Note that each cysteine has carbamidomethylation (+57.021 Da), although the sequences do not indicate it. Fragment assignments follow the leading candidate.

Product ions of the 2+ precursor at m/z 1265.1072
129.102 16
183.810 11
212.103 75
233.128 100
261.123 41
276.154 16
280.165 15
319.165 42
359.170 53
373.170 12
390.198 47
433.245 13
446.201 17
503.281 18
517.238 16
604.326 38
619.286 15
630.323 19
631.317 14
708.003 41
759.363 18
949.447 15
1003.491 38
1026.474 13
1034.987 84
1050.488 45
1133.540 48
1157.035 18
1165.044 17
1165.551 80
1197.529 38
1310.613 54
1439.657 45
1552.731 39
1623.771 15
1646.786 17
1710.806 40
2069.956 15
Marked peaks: 129.10 [y(1)-H2O], 212.10 [internal-PN], 233.13 [internal-PY-CO], 261.12 [internal-PY], 276.15 [y(2)], 280.17 [b(3)-H2O], 359.17 [internal-PNF], 373.17 [y(3)-NH3], 390.20 [y(3)], 446.20 [internal-PNFS], 503.28 [y(4)], 517.24 [internal-PNFSA], 604.33 [y(5)], 619.29 [internal-PYPNF], 630.32 [internal-PNFSAL], 949.45 [y(8)], 1026.47 [y(18)-NH3^2], 1034.99 [y(18)^2], 1050.49 [y(9)], 1165.04 [y(20)^2], 1197.53 [y(10)], 1310.61 [y(11)], 1439.66 [y(12)], 1552.73 [y(13)], 1623.77 [y(14)], 1710.81 [y(15)]
Top candidate: ISPYPNFSALELM[Oxidation]TSEETLNEK (99%)
Elemental formula: C111H173N25O40S | Theoretical neutral mass: 2528.1992 Da | Precursor mass error: +0.2 ppm | Backbone bonds with an ion: 14 of 21 | Measured neutral mass: 2528.200 Da

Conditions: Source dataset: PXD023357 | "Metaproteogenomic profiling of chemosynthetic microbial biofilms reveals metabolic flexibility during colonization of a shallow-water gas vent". Sample details: organism: microbial mat metagenome (Epsilon- and Gammaproteobacteria); material: filamentous microbial biofilm; setting: shallow-water marine gas vent, about 3 m depth; extract: total protein, Laemmli buffer and urea, in-gel trypsin digest; method: label-free nanoLC-MS/MS, C18, Q Exactive HF, data-dependent acquisition. The sample was digested using trypsin.